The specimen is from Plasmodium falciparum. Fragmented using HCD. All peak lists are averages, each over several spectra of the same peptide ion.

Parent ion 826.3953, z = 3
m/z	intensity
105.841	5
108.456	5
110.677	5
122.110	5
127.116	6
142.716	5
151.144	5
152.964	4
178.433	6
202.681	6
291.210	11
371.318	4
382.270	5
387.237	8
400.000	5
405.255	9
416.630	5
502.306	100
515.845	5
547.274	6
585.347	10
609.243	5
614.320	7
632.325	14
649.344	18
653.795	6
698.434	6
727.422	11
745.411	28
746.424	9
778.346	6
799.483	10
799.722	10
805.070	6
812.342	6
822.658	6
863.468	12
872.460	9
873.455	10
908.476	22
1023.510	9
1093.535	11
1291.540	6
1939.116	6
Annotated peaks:
- y1 +K(+144.10), 291.210
- y2 +N, 405.255
- y3 +P, 502.306
- y4 +M(+15.99), 649.344
- y6 +TL, 863.468
- y7 +C(+57.02), 1023.510
- b2 +(+144.10)-IE, 387.237
- b5 +SGT, 632.325
- b6 +L, 745.411
- b7 +Y, 908.476
- y4-CH4SO, 585.347
- y5-CH4SO, 698.434
- y6-CH4SO, 799.483
- b5-H2O, 614.320
- b6-H2O, 727.422
- b6 M+1, 746.424
Best hit: (+144.10)-IESGTLYGNNM(+15.99)NC(+57.02)TLM(+15.99)PNK(+144.10)
Estimated probability: 0.99
Molecular formula: C97[13C]6H169N27[15N]2O35S3; Intensity explained: 62%; Residues whose order the peaks leave open: I1-E2, S3-T5, G8-N12, T14-L15